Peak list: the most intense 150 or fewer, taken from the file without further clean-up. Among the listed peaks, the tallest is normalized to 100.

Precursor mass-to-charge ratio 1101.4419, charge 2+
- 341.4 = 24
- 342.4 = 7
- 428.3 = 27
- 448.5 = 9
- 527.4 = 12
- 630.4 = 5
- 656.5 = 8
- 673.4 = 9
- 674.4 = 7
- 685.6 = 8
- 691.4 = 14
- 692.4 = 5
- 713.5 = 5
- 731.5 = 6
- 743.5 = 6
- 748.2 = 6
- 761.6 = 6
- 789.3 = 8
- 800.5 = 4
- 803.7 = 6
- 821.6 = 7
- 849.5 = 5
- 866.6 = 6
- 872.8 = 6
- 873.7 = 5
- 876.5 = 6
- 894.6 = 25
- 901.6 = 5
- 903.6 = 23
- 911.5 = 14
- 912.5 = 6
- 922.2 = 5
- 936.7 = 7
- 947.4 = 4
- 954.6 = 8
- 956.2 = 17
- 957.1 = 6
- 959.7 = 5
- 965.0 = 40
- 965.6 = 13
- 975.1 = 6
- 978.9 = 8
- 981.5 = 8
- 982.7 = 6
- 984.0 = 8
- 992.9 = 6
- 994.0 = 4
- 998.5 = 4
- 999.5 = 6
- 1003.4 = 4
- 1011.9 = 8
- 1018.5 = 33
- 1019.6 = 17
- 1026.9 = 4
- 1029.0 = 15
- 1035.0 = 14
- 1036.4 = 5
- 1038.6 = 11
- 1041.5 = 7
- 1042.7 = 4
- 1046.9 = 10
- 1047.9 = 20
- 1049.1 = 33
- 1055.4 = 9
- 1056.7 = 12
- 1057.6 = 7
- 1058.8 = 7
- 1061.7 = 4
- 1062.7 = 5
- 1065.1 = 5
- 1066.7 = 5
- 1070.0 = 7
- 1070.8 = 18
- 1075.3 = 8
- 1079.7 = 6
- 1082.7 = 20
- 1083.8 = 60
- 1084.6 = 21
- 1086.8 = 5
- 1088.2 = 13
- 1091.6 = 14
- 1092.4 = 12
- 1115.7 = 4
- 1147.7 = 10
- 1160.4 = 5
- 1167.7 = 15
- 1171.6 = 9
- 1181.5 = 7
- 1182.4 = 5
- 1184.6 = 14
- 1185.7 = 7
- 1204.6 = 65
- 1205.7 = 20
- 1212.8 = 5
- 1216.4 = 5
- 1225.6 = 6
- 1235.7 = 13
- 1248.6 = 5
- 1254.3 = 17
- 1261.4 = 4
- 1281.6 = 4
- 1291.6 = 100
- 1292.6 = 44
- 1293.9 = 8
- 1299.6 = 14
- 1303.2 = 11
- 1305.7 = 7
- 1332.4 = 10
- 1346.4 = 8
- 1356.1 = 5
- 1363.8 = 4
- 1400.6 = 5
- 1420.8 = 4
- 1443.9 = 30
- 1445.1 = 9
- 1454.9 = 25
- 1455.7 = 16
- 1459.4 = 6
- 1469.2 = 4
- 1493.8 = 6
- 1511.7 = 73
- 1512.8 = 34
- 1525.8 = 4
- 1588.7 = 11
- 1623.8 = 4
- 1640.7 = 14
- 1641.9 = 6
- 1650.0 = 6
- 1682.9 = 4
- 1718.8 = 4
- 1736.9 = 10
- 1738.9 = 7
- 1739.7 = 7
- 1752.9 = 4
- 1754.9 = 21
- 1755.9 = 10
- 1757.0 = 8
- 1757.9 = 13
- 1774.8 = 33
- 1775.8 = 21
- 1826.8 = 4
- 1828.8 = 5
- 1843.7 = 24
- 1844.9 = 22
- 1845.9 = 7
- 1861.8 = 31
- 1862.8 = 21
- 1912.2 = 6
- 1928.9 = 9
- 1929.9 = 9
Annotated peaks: 341.4 [y3 +PPK]; 428.3 [y4 +S]; 527.4 [y5 +V]; 656.5 [y6 +E]; 743.5 [y7 +S]; 903.6 [y8 +C(+57.02)]; 1018.5 [y9 +D]; 1147.7 [y10 +E]; 1204.6 [y11 +G]; 1291.6 [y12 +S]; 1454.9 [y13 +Y]; 1511.7 [y14 +G]; 1640.7 [y15 +E]; 1754.9 [y16 +N]; 1928.9 [y17 +C(+71.04)]; 965.0 [y17(2+)]; 448.5 [b3 +C(+57.02)IC(+71.04)]; 691.4 [b5 +NE]; 911.5 [b7 +GY]; 998.5 [b8 +S]; 1055.4 [b9 +G]; 1184.6 [b10 +E]; 1299.6 [b11 +D]; 1774.8 [b15]; 1861.8 [b16 +S]; 1493.8 [y14-18]; 1623.8 [y15-17]; 1736.9 [y16-18]; 673.4 [b5-18]; 731.5 [b6-17]; 894.6 [b7-17]; 981.5 [b8-17]; 1038.6 [b9-17]; 1167.7 [b10-17]; 1281.6 [b11-18]; 1757.9 [b15-17]; 1843.7 [b16-18]; 692.4 [b5 iso1]; 912.5 [b7 iso1]; 982.7 [b8-17 iso1]; 1019.6 [y9 iso1]; 1185.7 [b10 iso1]; 1205.7 [y11 iso1]; 1292.6 [y12 iso1]; 1455.7 [y13 iso1]; 1512.8 [y14 iso1]; 1641.9 [y15 iso1]; 1755.9 [y16 iso1]; 1775.8 [b15 iso1]; 1844.9 [b16-18 iso1]; 1862.8 [b16 iso1]; 1929.9 [y17 iso1]
Candidates:
1) C(+57.02)IC(+71.04)NEGYSGEDC(+57.02)SEVSPPK | 0.90
Mods: carbamidomethylation on C1, propionamide on C3 and carbamidomethylation on C12
Chemical formula: C88H136N24O36S3
Precursor error: -0.9 ppm
Backbone bonds with an ion: 15 of 18
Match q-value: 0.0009
Protein's organism: Homo sapiens
Precursor neutral mass: 2200.869 Da
Stretches of unproven order: C1-I2, P17-K19

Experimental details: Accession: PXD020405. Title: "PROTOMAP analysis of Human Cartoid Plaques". The origin of the sample is Homo sapiens. Sample conditions: material: carotid atherosclerotic plaque tissue; clinical group: carotid atherosclerosis; method: SDS-PAGE in-gel tryptic digest, label-free LC-MS/MS; fraction: gel band 2. Proteins were proteolysed with trypsin. Fragmentation: CID. Fragments were measured at unit resolution, so match them within 0.5 m/z.